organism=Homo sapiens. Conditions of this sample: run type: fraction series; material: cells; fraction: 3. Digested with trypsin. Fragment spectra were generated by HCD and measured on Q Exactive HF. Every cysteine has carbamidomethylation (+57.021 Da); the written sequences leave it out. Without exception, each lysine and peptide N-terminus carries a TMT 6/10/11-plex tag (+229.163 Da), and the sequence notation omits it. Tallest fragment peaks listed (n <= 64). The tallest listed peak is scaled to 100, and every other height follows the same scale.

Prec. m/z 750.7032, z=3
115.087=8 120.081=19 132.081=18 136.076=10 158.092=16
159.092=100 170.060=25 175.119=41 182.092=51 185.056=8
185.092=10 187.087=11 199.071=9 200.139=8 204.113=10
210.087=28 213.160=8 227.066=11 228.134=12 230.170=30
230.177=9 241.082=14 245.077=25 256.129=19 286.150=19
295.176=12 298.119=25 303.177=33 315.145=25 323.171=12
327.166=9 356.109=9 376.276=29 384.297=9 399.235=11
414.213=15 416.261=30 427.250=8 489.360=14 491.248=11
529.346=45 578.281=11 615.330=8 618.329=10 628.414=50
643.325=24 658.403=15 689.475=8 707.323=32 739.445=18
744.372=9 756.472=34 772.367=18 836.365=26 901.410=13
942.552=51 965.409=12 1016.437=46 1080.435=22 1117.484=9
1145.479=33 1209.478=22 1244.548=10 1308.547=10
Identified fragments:
158.092,y1-NH3
159.092,immonium W
175.119,y1
200.139,int. QV-CO
213.160,int. VI
227.066,int. ED-H2O
228.134,int. QV
230.170,whole tag
245.077,int. ED
286.150,y3-NH3
303.177,y3
315.145,int. WQ
399.235,y4-NH3
414.213,int. VWQ
416.261,y4
427.250,b2-CH4SO
491.248,b2
529.346,y5
578.281,b3
628.414,y6
643.325,b4-CH4SO
707.323,b4
739.445,y7-NH3
756.472,y7
772.367,b5-CH4SO
836.365,b5
901.410,b6-CH4SO
942.552,y8
965.409,b6
1016.437,b7-CH4SO
1080.435,b7
1145.479,b8-CH4SO
1209.478,b8
1244.548,b9-CH4SO
1308.547,b9
Peptide: M[Oxidation]NSEEEDEVWQVIIGAR - 0.99
Mods: oxidation on M1
Calculated mass: 2249.0837 Da
Precursor error: +1.8 ppm
Explained intensity: 67%
Backbone bonds with an ion: 14 of 16
From protein: Diablo IAP-binding mitochondrial protein (DIABLO, Q9NR28)
Residues: 124-140
Residues whose order the peaks leave open: M1-N2, G15-A16